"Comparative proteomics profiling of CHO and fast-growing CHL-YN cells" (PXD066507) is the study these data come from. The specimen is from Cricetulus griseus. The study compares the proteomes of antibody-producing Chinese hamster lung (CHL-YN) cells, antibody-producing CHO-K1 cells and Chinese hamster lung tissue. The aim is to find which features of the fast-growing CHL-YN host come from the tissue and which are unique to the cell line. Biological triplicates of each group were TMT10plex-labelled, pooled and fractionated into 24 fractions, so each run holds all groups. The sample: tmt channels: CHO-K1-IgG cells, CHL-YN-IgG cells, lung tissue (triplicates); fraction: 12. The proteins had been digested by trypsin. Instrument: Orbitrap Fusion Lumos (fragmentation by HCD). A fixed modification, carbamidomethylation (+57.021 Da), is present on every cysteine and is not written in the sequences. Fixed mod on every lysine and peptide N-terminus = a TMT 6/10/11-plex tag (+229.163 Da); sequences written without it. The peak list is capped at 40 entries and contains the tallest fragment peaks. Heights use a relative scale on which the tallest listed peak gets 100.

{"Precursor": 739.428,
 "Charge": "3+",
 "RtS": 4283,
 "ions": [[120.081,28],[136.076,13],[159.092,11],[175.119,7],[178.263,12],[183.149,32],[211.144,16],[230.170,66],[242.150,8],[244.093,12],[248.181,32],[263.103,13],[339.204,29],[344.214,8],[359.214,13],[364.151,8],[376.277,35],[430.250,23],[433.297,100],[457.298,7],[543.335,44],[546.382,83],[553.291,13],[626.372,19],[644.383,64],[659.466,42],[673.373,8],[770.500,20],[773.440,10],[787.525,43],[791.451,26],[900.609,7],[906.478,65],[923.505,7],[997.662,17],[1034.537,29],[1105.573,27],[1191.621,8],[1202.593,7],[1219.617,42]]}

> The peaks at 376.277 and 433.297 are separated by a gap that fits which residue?
Taking the difference yields 57.020, in agreement with glycine (G), residue mass 57.021.

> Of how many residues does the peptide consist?
16 residues.

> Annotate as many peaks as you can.
376.28 = y1 | 433.30 = y2 | 546.38 = y3 | 659.47 = y4 | 787.53 = y5 | 900.61 = y6 | 997.66 = y7 | 359.21 = b1 | 430.25 = b2 | 543.34 = b3 | 644.38 = b4 | 791.45 = b5 | 906.48 = b6 | 1034.54 = b7 | 1105.57 = b8 | 1219.62 = b9 | 770.50 = y5-NH3 | 626.37 = b4-H2O | 773.44 = b5-H2O | 1202.59 = b9-NH3 | 1191.62 = a9 | 183.15 = int(PI-CO) | 211.14 = int(PI) | 242.15 = int(IQ) | 244.09 = int(DQ) | 263.10 = int(FD) | 339.20 = int(PIQ) | 364.15 = int(TFD) | 120.08 = imm F | 230.17 = tag ion

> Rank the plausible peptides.
EALTFDQANPIQILGK [0.99]

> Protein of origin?
Phospholipase A-2-activating protein (Plaa, G3HH63), residues 539 to 554.

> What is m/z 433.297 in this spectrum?
Peak at m/z 433.297, assigned y2: the last 2 residues (GK), charge 1+.